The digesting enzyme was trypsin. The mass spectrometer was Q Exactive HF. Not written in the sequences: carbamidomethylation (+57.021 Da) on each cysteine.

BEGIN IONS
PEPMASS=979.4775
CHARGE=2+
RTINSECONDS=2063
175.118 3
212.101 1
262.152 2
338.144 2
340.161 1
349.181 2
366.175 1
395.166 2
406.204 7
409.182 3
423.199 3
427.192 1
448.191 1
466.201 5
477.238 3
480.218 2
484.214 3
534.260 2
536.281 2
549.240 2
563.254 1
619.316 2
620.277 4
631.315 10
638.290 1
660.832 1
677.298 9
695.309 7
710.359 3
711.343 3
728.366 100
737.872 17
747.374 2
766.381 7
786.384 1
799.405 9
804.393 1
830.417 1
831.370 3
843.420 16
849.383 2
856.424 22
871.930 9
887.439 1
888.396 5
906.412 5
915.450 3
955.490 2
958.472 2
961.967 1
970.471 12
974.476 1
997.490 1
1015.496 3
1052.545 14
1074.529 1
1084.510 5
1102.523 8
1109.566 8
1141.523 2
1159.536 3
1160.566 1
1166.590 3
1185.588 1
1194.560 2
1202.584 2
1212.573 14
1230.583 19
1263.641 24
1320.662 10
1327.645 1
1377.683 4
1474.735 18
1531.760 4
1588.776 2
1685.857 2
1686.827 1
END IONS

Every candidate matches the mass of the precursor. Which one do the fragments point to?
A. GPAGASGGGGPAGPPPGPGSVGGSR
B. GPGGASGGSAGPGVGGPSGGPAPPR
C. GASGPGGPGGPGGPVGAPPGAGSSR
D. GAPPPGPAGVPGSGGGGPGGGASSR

C, which is GASGPGGPGGPGGPVGAPPGAGSSR. In terms of matched b and y ions, the counts are 4 for A, 9 for B, 36 for C and 7 for D.

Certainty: 0.99
Fragment ions: y(1) at 175.118, y(2) at 262.152, y(3) at 349.181, y(4) at 406.204, y(5) at 477.238, y(6) at 534.260, y(7) at 631.315, y(8) at 728.366, y(9) at 799.405, y(10) at 856.424, y(11) at 955.490, y(12) at 1052.545, y(13) at 1109.566, y(14) at 1166.590, y(15) at 1263.641, y(16) at 1320.662, y(16)++ at 660.832, y(17) at 1377.683, y(18) at 1474.735, y(18)++ at 737.872, y(19) at 1531.760, y(19)++ at 766.381, y(20) at 1588.776, y(21)++ at 843.420, y(22)++ at 871.930, y(23)++ at 915.450, b(6) at 427.192, b(7) at 484.214, b(9) at 638.290, b(10) at 695.309, b(12) at 849.383, b(13) at 906.412, b(15) at 1102.523, b(16) at 1159.536, b(17) at 1230.583, b(18) at 1327.645, y(8)-H2O at 710.359, y(8)-NH3 at 711.343, y(20)-NH3++ at 786.384, b(6)-H2O at 409.182, b(7)-H2O at 466.201, b(8)-H2O at 563.254, b(9)-H2O at 620.277, b(10)-H2O at 677.298, b(12)-H2O at 831.370, b(13)-H2O at 888.396, b(15)-H2O at 1084.510, b(17)-H2O at 1212.573, a(15) at 1074.529, a(17) at 1202.584, precursor-H2O++ at 970.471, int GPG at 212.101, int PGGPG at 366.175, int PGGPGG at 423.199